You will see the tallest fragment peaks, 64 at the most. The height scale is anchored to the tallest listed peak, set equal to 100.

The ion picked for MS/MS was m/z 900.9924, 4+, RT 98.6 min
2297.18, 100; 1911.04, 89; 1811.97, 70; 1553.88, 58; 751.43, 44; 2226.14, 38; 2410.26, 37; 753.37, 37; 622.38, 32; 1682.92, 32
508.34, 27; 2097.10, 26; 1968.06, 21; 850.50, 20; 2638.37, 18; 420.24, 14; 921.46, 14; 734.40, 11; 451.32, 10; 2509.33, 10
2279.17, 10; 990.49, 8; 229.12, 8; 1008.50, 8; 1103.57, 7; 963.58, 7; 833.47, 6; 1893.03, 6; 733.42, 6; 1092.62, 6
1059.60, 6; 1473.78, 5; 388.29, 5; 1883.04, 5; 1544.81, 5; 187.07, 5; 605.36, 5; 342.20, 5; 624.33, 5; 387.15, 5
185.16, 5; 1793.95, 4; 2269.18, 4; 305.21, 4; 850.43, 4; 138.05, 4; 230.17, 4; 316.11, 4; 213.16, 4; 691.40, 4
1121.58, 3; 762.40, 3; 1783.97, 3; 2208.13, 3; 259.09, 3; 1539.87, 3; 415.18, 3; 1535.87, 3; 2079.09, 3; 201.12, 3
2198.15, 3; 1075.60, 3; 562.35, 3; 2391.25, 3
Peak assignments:
451.32: y1
508.34: y2
622.38: y3
751.43: y4
850.50: y5
963.58: y6
1092.62: y7
420.24: b1
624.33: b3
753.37: b4
850.43: b5
921.46: b6
1008.50: b7
1121.58: b8
1553.88: b9
1682.92: b10
1811.97: b11
1911.04: b12
1968.06: b13
2097.10: b14
2226.14: b15
2297.18: b16
2410.26: b17
2509.33: b18
2638.37: b19
605.36: y3-NH3
733.42: y4-H2O
734.40: y4-NH3
833.47: y5-NH3
1075.60: y7-NH3
990.49: b7-H2O
1103.57: b8-H2O
1535.87: b9-H2O
1793.95: b11-H2O
1893.03: b12-H2O
2079.09: b14-H2O
2208.13: b15-H2O
2279.17: b16-H2O
1783.97: a11
1883.04: a12
2198.15: a15
2269.18: a16
185.16: int IV-CO
187.07: int GE
201.12: int SL
213.16: int IV
229.12: int EV
259.09: int EE
316.11: int GEE
342.20: int IVE
387.15: int GEEA
415.18: int EEVG
562.35: int K(+304.21)E
691.40: int K(+304.21)EE
305.21: intact tag
Best candidate: (+304.21)-N(+0.98)GFEPASLK(+304.21)EEVGEEAIVELVENGK(+304.21)
Posterior probability: 0.99
Modifications: a TMTpro tag on the N-terminus, deamidation on N1, a TMTpro tag on K9 and a TMTpro tag on K25
Matched intensity: 96%
Bonds covered: 23 of 24
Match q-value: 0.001
Protein match: Myosin-9 (Myh9, Q62812)
Position in protein: 39-63
Order not fixed by the main ion series: G2-F3

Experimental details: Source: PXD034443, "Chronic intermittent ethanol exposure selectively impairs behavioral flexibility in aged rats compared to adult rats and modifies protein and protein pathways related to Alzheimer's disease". The sample originates from Rattus norvegicus. The sample was digested using trypsin. Measured on Q Exactive HF.